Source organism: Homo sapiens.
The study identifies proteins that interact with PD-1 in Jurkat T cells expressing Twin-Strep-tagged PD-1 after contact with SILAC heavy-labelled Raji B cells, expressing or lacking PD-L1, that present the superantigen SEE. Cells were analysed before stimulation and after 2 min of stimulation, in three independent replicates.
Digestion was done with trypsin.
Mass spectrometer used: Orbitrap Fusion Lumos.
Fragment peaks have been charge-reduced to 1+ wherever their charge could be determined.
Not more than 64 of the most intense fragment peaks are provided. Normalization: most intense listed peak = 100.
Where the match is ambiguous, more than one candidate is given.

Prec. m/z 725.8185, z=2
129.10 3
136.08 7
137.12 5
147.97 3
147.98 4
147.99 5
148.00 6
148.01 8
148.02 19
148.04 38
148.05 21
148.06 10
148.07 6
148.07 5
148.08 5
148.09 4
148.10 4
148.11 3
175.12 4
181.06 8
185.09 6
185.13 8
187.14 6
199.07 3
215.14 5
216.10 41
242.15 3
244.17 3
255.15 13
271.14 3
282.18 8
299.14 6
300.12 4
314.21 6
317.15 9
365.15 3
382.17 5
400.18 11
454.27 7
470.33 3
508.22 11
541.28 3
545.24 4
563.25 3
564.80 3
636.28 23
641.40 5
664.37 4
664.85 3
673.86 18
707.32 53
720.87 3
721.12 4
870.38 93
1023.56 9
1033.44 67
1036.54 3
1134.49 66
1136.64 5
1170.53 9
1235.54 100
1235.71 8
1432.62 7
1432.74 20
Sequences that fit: {"SQTTYYAQC[Carbamidomethyl]YR[Label:13C(6)15N(4)]": "high, 99%"}
Modified residues: carbamidomethylation on C9 and a heavy SILAC label on R11 | Chemical formula: C56[13C]6H89N13[15N]4O21S | Error: +0.1 ppm | Explained intensity: 60% | Cleavages seen: 8 of 10 | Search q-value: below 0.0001 | Protein: Endophilin-B2 (SH3GLB2, Q9NR46) | Residues whose order the peaks leave open: S1-Q2, C9-Y10
What each peak is:
129.10 3 n/a
136.08 7 imm. Y
137.12 5 n/a
147.97 3 n/a
147.98 4 n/a
147.99 5 n/a
148.00 6 n/a
148.01 8 n/a
148.02 19 n/a
148.04 38 n/a
148.05 21 n/a
148.06 10 n/a
148.07 6 n/a
148.07 5 n/a
148.08 5 n/a
148.09 4 n/a
148.10 4 n/a
148.11 3 n/a
175.12 4 n/a
181.06 8 n/a
185.09 6 n/a
185.13 8 y1
187.14 6 n/a
199.07 3 b2-17
215.14 5 n/a
216.10 41 b2
242.15 3 n/a
244.17 3 n/a
255.15 13 n/a
271.14 3 n/a
282.18 8 n/a
299.14 6 b3-18
300.12 4 b3-17
314.21 6 n/a
317.15 9 b3
365.15 3 n/a
382.17 5 n/a
400.18 11 b4-18
454.27 7 n/a
470.33 3 n/a
508.22 11 y3
541.28 3 n/a
545.24 4 n/a
563.25 3 b5-18
564.80 3 n/a
636.28 23 y4
641.40 5 n/a
664.37 4 n/a
664.85 3 n/a
673.86 18 n/a
707.32 53 y5
720.87 3 n/a
721.12 4 n/a
870.38 93 y6
1023.56 9 n/a
1033.44 67 y7
1036.54 3 n/a
1134.49 66 y8
1136.64 5 n/a
1170.53 9 n/a
1235.54 100 y9
1235.71 8 n/a
1432.62 7 n/a
1432.74 20 n/a